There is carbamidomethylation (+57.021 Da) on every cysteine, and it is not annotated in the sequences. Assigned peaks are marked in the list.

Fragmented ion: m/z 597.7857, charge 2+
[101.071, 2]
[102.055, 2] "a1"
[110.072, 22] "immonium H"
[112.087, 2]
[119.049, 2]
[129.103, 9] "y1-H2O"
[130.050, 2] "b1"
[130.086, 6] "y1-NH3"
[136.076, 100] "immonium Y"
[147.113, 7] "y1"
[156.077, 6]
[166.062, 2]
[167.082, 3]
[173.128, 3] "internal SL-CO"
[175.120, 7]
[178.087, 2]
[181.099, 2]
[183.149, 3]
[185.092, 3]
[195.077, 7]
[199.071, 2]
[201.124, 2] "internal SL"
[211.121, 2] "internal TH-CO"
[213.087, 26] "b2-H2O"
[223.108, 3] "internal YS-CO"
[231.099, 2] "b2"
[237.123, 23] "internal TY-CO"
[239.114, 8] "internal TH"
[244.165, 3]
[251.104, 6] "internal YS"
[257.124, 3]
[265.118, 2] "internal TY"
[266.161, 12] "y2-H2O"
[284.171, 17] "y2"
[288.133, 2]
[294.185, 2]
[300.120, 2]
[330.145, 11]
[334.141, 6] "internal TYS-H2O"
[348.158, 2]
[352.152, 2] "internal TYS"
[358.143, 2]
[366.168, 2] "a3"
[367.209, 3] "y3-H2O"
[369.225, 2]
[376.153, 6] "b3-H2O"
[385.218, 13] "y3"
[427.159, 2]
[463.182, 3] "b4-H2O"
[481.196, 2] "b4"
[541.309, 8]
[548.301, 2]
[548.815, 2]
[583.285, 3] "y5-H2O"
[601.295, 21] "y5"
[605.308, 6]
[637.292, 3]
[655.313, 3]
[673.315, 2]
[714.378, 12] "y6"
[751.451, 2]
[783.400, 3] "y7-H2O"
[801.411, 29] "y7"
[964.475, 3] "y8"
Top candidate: [Acetyl]-STYSLSETHK
Certainty: 0.99
PTMs: acetylation on the N-terminus
Explained intensity: 79%
Cleavages seen: 8 of 9
Source protein: Serine hydroxymethyltransferase, cytosolic (for, P34898)
Organism: Neurospora crassa

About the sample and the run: The sample is from Neurospora crassa. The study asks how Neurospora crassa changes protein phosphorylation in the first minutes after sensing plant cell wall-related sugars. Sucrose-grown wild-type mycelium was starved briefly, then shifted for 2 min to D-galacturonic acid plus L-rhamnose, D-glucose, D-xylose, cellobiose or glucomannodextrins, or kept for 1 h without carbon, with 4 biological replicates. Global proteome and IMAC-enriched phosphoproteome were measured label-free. The digestion used trypsin. For these measurements the instrument was Q Exactive.